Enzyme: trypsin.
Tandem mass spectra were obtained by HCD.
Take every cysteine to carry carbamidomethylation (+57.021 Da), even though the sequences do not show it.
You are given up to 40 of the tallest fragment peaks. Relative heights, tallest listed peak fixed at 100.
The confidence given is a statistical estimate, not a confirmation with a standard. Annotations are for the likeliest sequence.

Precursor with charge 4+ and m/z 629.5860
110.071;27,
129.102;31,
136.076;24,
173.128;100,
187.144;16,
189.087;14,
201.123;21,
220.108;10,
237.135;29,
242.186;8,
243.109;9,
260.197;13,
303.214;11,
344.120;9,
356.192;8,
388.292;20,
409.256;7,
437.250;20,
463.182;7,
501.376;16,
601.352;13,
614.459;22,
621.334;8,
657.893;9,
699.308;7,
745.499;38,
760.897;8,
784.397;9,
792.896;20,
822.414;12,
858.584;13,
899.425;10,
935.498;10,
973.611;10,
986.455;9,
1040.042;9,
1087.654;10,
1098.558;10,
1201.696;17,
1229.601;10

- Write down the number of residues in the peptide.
  A total of 22 residues.

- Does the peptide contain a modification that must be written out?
  Yes. To report: deamidation on N8.

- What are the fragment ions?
  y2 +LK at 260.197, y3 +K at 388.292, y4 +I at 501.376, y5 +L at 614.459, y6 +M at 745.499, y7 +I at 858.584, y8 +D at 973.611, y9 +N at 1087.654, y10 +N at 1201.696, y10^2 at 601.352, y11^2 +L at 657.893, y18^2 at 1040.042, b2 +SI at 201.123, b4 +VH at 437.250, b6 +PS at 621.334, b7 +Y at 784.397, b8 +N[Deamidated] at 899.425, b9 +S at 986.455, y1-18 at 129.102, y2-18 at 242.186, a2 at 173.128, a4 at 409.256, VH internal at 237.135, NND internal at 344.120, PSYN[Deamidated] internal at 463.182, Imm-H at 110.071, Imm-Y at 136.076

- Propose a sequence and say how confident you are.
  SIVHPSYN[Deamidated]SNTLNNDIMLIKLK (95%)

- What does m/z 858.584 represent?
  The peak at m/z 858.584 is y7: the last 7 residues (IMLIKLK), charge 1+.

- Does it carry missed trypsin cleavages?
  Missed sites: 1, after K20.